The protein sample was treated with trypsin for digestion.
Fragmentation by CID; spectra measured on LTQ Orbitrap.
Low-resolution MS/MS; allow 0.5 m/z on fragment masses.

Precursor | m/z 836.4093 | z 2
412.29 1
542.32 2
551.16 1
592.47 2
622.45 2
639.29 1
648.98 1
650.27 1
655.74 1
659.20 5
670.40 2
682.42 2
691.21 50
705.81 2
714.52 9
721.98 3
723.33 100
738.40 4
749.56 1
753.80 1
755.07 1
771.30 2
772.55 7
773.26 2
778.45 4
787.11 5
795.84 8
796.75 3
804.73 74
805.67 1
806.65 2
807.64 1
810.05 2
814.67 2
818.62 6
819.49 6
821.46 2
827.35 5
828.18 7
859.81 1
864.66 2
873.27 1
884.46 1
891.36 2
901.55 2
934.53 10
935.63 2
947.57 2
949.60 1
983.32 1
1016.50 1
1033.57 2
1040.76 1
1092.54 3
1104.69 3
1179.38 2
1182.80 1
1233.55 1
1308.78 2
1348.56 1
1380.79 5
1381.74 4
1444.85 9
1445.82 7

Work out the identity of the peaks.
542.32 y4, 771.30 y6, 934.53 y7, 1104.69 y9, 1444.85 y12, 723.33 y12²⁺, 787.11 y13²⁺, 738.40 b7, 901.55 b8, 935.63 y7 iso1, 1445.82 y12 iso1

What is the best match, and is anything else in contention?
- VQPNEAVYTKM[Oxidation]M[Oxidation]TK (0.99)

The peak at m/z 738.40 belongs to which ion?
m/z: 738.40 | Ion: b7 | Description: the first 7 residues (VQPNEAV), charge 1+

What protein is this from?
Glucose-6-phosphate 1-dehydrogenase (G6PD, P11413), residues 394 to 407.

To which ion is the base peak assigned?
Ion: y12²⁺. m/z: 723.33. Corresponds to the last 12 residues (PNEAVYTKMMTK), charge 2+.

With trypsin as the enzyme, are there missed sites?
1 missed: after K10.